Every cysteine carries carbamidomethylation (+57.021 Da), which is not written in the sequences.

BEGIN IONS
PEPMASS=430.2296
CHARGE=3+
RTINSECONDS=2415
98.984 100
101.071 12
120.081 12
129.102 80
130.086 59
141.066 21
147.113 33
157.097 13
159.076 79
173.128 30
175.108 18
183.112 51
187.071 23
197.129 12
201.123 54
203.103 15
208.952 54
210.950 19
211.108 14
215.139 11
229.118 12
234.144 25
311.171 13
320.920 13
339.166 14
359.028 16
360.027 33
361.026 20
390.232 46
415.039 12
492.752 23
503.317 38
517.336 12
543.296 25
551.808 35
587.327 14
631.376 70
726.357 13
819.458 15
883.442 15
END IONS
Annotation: 147.113 (y_1 +K); 517.336 (y_4 +KLE); 551.808 (y_9 2+); 587.327 (y_10 2+ +A); 187.071 (b_2 +DA); 129.102 (y_1-H2O); 130.086 (y_1-NH3); 543.296 (y_9-NH3 2+); 159.076 (a_2)
Candidate sequences:
1. DANDDLKKLEK (90%)
Modifications: none; Elemental formula: C54H93N15O21; Calculated monoisotopic mass: 1287.6670 Da; Precursor mass error: -0.1 ppm; Share of listed intensity explained: 31%; Bond coverage: 4 of 10; Protein match: Ribosome-recycling factor (frr, A0ABM5LWC9); Protein positions: 134-144; Measured neutral mass: 1287.667 Da

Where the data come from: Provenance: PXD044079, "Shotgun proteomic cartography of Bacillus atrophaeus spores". The sample material stems from Bacillus atrophaeus ATCC 9372. Conditions of this sample: strain: ATCC 9372; material: spores; extract: SDS-PAGE single band, trypsin digest. The protein sample was treated with trypsin for digestion. The peptides were measured on Q Exactive HF.